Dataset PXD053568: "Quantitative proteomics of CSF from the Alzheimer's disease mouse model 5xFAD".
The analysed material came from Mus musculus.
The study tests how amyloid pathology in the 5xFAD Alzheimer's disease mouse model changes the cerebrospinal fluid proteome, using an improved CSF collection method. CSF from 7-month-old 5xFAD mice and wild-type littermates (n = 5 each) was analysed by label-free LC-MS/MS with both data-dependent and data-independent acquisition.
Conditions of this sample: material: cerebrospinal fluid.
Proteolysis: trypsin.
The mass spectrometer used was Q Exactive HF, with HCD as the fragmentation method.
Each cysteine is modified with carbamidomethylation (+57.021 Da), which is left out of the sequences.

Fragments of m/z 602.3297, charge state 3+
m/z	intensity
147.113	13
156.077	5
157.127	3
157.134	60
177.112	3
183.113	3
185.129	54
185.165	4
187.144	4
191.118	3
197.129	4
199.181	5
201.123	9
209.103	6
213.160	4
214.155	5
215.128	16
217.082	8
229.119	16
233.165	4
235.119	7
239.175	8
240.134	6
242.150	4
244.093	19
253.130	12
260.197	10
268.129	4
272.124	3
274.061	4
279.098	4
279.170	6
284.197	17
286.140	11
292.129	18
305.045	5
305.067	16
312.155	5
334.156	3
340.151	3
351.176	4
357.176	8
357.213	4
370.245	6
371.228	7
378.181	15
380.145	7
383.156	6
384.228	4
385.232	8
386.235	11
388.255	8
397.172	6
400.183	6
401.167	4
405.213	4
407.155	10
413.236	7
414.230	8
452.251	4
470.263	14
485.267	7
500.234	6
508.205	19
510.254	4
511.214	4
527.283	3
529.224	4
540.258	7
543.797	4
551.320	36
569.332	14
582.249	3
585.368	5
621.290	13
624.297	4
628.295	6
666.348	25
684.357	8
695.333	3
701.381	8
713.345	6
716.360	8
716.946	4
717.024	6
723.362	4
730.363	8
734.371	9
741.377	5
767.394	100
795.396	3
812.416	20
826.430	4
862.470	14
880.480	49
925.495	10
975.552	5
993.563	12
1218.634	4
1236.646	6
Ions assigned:
767.39 y_6
157.13 a_2
185.13 b_2
880.48 y_7
551.32 y_4
666.35 y_5
812.42 b_8
508.21 int. TDYQ
244.09 int. DQ
292.13 int. YQ
284.20 b_3
229.12 int. VE
470.26 b_5
569.33 b_6
862.47 y_7-H2O
147.11 y_1
993.56 y_8
286.14 int. VEG
260.20 y_2
407.16 int. DYQ
925.50 b_9
201.12 int. VE-CO
217.08 int. TD
684.36 b_7
388.26 y_3
357.18 int. DQL
380.15 int. TDY
371.23 y_3-NH3
413.24 b_4
370.25 y_3-H2O
1236.65 y_10
400.18 int. GVDQ
214.16 int. QL-CO
975.55 y_8-H2O
452.25 b_5-H2O
268.13 int. VEG-H2O
401.17 int. EGVD
242.15 int. QL
279.10 int. DY
185.17 int. LV-CO
1218.63 y_10-H2O
405.21 int. YQI
213.16 int. LV
795.40 b_8-NH3
272.12 int. GVD
ID: ALVEGVDQLLTDYQIK - firm
Elemental formula: C81H133N19O27
Calculated mass: 1803.9618 Da
Precursor error: +3.0 ppm
Matched intensity: 67%
Source protein: Complement C5 (C5, P06684)
Position in protein: 1445-1460
Organism: Mus musculus